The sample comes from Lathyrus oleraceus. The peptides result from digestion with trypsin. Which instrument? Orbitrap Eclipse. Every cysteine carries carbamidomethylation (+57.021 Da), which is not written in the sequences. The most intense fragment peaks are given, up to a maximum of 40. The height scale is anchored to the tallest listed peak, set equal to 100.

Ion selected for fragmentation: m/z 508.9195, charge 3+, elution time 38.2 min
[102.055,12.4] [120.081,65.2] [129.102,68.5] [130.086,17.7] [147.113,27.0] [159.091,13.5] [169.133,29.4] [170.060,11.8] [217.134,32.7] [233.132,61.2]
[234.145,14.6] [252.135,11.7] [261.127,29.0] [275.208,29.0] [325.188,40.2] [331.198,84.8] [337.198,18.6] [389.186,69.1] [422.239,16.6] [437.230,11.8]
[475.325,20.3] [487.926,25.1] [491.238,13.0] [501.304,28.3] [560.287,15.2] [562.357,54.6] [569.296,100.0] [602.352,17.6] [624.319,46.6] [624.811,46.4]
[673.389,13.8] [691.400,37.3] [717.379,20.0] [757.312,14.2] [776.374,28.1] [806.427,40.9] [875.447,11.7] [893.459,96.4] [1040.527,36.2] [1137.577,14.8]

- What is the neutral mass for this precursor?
  Applying (m/z − 1.00728) × 3 yields 1523.737 Da.

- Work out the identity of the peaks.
  147.113 (y1 +K), 234.145 (y2 +S), 331.198 (y3 +P), 501.304 (y5 +GL), 602.352 (y6 +T), 717.379 (y7 +D), 437.230 (b3 +WIH), 129.102 (y1-H2O), 130.086 (y1-NH3), 102.055 (imm(E)), 159.091 (imm(W))

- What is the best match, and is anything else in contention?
  WIHANGEDTGLPSK
Confidence: 0.99
Alternatives: none
Probable second peptide in the scan: M(+15.99)LQPFSDESSIKK/3 at m/z 509.26, with 261.127 (b2), 275.208 (y2), 389.186 (b3), 475.325 (y4), 562.357 (y5), 691.400 (y6), 806.427 (y7), 893.459 (y8), 1040.527 (y9), 1137.577 (y10)